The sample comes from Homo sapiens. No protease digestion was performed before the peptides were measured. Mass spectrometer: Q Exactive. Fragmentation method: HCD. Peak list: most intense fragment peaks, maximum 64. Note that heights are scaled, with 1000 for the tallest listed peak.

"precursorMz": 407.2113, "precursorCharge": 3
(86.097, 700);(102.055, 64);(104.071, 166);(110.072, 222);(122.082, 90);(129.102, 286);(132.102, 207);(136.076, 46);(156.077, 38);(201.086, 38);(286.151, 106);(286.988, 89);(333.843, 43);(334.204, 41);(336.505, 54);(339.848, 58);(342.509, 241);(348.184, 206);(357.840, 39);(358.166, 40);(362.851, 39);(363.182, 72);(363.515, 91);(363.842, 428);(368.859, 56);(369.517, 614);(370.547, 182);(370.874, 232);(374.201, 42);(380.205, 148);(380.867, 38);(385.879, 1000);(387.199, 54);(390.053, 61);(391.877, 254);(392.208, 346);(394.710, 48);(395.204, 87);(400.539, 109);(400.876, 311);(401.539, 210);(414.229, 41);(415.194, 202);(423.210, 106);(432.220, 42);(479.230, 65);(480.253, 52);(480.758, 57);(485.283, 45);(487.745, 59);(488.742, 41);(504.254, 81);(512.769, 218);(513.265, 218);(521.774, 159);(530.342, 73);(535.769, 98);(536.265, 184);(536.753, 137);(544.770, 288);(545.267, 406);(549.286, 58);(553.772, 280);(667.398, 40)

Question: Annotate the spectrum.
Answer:
m/z 86.097: imm L/I
m/z 102.055: imm E
m/z 132.102: y1
m/z 286.151: b2
m/z 385.879: precursor-CH4SO^3
m/z 387.199: a3
m/z 394.710: y6-NH3^2
m/z 401.539: precursor-NH3^3
m/z 414.229: b6^2
m/z 415.194: b3
m/z 479.230: b7-NH3^2
m/z 485.283: y4-CH4SO
m/z 487.745: b7^2
m/z 544.770: b8^2
m/z 549.286: y4

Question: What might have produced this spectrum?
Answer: REEQKRM(ox)NL
ID confidence: 99%

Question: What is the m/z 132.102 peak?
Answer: m/z 132.102 corresponds to y1, i.e. the last residue (L), charge 1+.

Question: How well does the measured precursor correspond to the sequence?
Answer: Using the theoretical m/z of 407.2119, one obtains an error of -1.5 ppm.

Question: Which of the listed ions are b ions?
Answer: b2, b3, b6, b7 and b8.